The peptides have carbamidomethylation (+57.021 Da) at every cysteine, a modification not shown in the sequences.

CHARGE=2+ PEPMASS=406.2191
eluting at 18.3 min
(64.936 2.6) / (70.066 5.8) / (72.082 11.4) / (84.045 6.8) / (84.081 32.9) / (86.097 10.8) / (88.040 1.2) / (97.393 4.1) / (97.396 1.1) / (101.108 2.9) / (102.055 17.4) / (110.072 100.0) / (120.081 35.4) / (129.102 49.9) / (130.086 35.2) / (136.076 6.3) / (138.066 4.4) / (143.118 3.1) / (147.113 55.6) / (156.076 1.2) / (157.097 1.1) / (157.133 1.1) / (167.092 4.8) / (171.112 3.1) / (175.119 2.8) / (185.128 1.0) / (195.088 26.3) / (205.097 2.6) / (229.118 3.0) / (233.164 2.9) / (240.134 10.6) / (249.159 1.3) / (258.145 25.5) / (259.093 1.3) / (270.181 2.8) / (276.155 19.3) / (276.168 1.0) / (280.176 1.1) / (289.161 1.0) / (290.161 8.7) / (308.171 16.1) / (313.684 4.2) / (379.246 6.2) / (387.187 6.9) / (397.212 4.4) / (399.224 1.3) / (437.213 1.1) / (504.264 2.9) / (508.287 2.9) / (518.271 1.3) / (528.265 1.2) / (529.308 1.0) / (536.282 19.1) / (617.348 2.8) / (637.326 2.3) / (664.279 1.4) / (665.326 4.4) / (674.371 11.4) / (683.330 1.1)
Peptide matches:
1) HGLVEEK - 0.99
PTMs: none | Theoretical neutral mass: 810.4236 Da | Mass error: +0.1 ppm | Explained intensity: 83% | Bonds covered: 5 of 6 | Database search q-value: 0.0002 | Protein match: TCTP domain-containing protein (PLOB_00012426, A0ABN8NDP6) | Protein positions: 161-167 | Precursor neutral mass: 810.424 Da
Fragment ions: 72.082 is imm. V, 84.045 is imm. E-H2O, 84.081 is imm. K-NH3, 86.097 is imm. L/I, 101.108 is imm. K, 102.055 is imm. E, 110.072 is imm. H, 129.102 is y1-H2O, 130.086 is y1-NH3, 143.118 is internal GL-CO, 147.113 is y1, 167.092 is a2, 171.112 is internal GL, 195.088 is b2, 229.118 is internal VE, 258.145 is y2-H2O, 259.093 is internal EE, 270.181 is internal GLV, 276.155 is y2, 280.176 is a3, 290.161 is b3-H2O, 308.171 is b3, 387.187 is y3-H2O, 397.212 is p-H2O^2, 399.224 is internal GLVE, 504.264 is y4, 508.287 is a5, 518.271 is b5-H2O, 536.282 is b5, 617.348 is y5, 637.326 is a6, 665.326 is b6, 674.371 is y6

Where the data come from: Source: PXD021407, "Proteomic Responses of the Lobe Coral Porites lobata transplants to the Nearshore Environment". The sample analysed here came from Porites lobata. Recorded for this sample: material: coral fragment; extract: host S9 post-mitochondrial protein fraction, tryptic digest. Digestion enzyme: trypsin. Peptides were fragmented with HCD and the spectra were recorded on Q Exactive.